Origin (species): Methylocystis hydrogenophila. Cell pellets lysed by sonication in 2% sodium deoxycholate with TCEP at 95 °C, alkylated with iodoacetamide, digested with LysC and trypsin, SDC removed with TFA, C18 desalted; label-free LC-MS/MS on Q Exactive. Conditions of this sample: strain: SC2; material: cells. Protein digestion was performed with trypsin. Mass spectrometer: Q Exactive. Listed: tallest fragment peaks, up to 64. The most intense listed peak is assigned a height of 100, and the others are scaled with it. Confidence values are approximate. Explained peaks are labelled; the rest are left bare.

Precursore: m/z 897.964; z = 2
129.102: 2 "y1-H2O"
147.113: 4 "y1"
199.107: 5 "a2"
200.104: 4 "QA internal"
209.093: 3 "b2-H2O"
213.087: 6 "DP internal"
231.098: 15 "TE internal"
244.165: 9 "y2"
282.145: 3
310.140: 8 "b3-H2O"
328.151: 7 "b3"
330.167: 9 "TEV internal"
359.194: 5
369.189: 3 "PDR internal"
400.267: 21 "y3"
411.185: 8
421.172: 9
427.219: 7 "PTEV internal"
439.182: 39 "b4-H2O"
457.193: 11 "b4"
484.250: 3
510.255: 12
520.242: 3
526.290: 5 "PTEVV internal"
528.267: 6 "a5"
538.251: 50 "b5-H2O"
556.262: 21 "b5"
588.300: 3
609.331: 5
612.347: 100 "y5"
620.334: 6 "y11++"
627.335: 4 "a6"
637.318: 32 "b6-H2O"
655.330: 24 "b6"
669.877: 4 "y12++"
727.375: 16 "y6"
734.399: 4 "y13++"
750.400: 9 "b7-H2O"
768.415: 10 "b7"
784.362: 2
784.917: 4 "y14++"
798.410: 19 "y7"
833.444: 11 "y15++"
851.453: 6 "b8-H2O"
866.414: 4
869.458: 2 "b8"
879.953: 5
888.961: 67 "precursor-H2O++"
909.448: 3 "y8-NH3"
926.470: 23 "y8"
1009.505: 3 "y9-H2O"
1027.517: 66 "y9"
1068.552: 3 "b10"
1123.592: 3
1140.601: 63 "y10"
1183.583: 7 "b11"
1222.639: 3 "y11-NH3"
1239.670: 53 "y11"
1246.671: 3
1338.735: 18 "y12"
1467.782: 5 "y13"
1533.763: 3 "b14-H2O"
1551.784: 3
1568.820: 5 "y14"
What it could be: {"EPTEVVITQADPDRPK": "almost certain, 99%"}
Mods: none
Formula: C77H127N21O28
Share of listed intensity explained: 92%
Protein match: Ribonuclease E (rne, A0A3G8M574)
Measured neutral mass: 1793.913 Da